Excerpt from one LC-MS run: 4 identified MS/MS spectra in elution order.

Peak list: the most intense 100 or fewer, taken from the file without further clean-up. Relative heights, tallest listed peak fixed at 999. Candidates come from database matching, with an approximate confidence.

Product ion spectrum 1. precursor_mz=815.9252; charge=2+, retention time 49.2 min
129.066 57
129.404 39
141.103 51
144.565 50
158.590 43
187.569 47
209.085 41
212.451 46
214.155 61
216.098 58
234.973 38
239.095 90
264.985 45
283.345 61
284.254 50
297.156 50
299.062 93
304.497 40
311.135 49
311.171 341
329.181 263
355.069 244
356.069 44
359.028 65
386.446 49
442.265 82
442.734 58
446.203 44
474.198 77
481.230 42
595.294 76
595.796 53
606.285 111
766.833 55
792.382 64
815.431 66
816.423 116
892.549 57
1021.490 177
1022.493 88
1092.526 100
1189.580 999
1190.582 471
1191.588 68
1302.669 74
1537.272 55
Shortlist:
- LSQLPAGATSVGAESSR (confidence 90%)
Explained intensity: 63%
Bond coverage: 6 of 16
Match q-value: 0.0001
From protein: Chromatin-modifying protein 1a (chmp1a, A0A8C4HD08)
Residues: 165-181
Neutral mass: 1629.836 Da
Residues whose order the peaks leave open: L1-Q3, G7-T9, S10-V11, G12-R17
Fragment assignments: 606.285: y6; 792.382: y8; 1021.490: y11; 1092.526: y12; 1189.580: y13; 595.294: y13^2; 1302.669: y14; 329.181: b3; 442.265: b4; 311.171: b3-H2O; 129.066: internal AG; 216.098: internal SQ; 297.156: internal PAGA; 595.796: y13^2 13C; 1022.493: y11 13C; 1190.582: y13 13C; 1191.588: y13 13C2

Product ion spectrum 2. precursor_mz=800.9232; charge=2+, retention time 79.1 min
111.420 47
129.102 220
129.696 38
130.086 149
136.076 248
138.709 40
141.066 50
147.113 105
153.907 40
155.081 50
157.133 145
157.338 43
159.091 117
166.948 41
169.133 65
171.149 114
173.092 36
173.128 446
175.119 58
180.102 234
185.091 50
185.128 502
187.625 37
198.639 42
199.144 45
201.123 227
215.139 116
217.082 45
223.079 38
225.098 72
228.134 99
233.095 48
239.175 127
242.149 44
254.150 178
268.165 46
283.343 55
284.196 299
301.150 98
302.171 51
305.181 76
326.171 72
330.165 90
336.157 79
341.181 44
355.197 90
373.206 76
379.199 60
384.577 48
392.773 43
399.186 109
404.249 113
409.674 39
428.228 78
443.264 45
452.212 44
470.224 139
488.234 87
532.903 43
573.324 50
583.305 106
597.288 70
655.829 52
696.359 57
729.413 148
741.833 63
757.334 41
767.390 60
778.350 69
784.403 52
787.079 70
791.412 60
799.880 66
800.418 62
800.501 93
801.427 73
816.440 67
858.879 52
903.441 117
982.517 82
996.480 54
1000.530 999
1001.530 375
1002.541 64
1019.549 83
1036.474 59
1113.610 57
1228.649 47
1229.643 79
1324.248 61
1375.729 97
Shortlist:
- ASLTDLPSSPEVVASK (confidence 99%)
Explained intensity: 38%
Bond coverage: 8 of 15
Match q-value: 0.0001
From protein: Lymphocyte specific protein 1 a (lsp1a, A0A8P4K7I3)
Residues: 426-441
Neutral mass: 1599.832 Da
Residues whose order the peaks leave open: A1-T4, P7-S8, P10-V12, A14-S15
Fragment assignments: 147.113: y1; 305.181: y3; 404.249: y4; 729.413: y7; 816.440: y8; 1000.530: y10; 1113.610: y11; 1228.649: y12; 373.206: b4; 488.234: b5; 129.102: y1-H2O; 130.086: y1-NH3; 982.517: y10-H2O; 141.066: b2-H2O; 254.150: b3-H2O; 355.197: b4-H2O; 470.224: b5-H2O; 583.305: b6-H2O; 767.390: b8-H2O; 302.171: internal SLT; 326.171: internal DLP; 330.165: internal LTD; 597.288: internal PSSPEV; 1001.530: y10 13C; 1002.541: y10 13C2

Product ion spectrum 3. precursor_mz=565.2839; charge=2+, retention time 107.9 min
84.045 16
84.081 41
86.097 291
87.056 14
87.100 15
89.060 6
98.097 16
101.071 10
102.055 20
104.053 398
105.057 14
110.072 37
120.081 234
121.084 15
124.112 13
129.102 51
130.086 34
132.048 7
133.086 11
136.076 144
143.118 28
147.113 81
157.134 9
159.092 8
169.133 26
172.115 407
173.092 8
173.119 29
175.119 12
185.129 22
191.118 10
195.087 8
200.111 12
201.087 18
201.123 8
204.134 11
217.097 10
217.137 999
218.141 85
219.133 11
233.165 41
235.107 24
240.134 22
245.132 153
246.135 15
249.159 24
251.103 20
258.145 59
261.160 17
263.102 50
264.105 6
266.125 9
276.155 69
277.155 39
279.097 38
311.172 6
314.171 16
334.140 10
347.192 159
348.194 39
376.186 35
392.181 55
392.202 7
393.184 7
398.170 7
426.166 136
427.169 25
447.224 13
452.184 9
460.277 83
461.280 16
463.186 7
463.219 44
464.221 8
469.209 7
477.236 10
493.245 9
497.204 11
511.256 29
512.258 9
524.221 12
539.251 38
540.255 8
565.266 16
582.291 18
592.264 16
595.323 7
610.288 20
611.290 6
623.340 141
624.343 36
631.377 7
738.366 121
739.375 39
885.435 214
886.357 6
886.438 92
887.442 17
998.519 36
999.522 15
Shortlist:
- MLFDYLAEK (confidence 99%)
Explained intensity: 82%
Bond coverage: 8 of 8
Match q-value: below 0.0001
From protein: Eukaryotic translation initiation factor 3 subunit E (EIF3E, A0A8P4JV12)
Residues: 113-121
Neutral mass: 1128.553 Da
Residues whose order the peaks leave open: none
Fragment assignments: 147.113: y1; 276.155: y2; 347.192: y3; 460.277: y4; 623.340: y5; 738.366: y6; 885.435: y7; 998.519: y8; 245.132: b2; 392.202: b3; 129.102: y1-H2O; 130.086: y1-NH3; 258.145: y2-H2O; 217.137: a2; 157.134: internal LA-CO; 173.092: internal AE-CO; 185.129: internal LA; 201.087: internal AE; 233.165: internal LF-CO; 235.107: internal FD-CO; 249.159: internal YL-CO; 251.103: internal DY-CO; 261.160: internal LF; 263.102: internal FD; 277.155: internal YL; 279.097: internal DY; 314.171: internal LAE; 348.194: internal YLA; 376.186: internal LFD; 392.181: internal DYL; 426.166: internal FDY; 463.219: internal DYLA; 477.236: internal YLAE; 539.251: internal LFDY; 84.045: imm(E-H2O); 84.081: imm(K-NH3); 86.097: imm(L/I); 102.055: imm(E); 104.053: imm(M); 120.081: imm(F); 136.076: imm(Y); 87.100: imm(L/I) 13C; 105.057: imm(M) 13C; 121.084: imm(F) 13C; 218.141: a2 13C; 246.135: b2 13C; 264.105: internal FD 13C; 393.184: internal DYL 13C; 427.169: internal FDY 13C; 461.280: y4 13C; 464.221: internal DYLA 13C; 540.255: internal LFDY 13C; 624.343: y5 13C; 739.375: y6 13C; 886.438: y7 13C; 887.442: y7 13C2; 999.522: y8 13C

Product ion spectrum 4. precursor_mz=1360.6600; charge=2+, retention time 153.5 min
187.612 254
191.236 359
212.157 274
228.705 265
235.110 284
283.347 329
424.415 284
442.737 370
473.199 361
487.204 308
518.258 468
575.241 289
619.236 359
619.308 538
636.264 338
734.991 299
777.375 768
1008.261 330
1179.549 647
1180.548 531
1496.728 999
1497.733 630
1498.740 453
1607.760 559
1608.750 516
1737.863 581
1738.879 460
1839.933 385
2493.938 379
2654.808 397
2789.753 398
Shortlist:
- NATDAYFSLLQGFISSLDGTTQENK (confidence 90%)
Explained intensity: 63%
Bond coverage: 8 of 24
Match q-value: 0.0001
Neutral mass: 2719.305 Da
Residues whose order the peaks leave open: N1-A5, F7-L9, L10-Q11, G12-I14, S15-D18, G19-T20, Q22-K25
Fragment assignments: 518.258: y4; 619.308: y5; 777.375: y7; 1179.549: y11; 1496.728: y14; 1737.863: y16; 473.199: b5; 636.264: b6; 1607.760: y15-NH3; 619.236: b6-NH3; 235.110: internal AY; 1180.548: y11 13C; 1497.733: y14 13C; 1498.740: y14 13C2; 1608.750: y15-NH3 13C; 1738.879: y16 13C

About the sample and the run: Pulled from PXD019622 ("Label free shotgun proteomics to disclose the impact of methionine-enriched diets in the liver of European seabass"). The biological source of the sample is Dicentrarchus labrax. Proteolysis was carried out with trypsin. Tandem mass spectra were obtained on Q Exactive.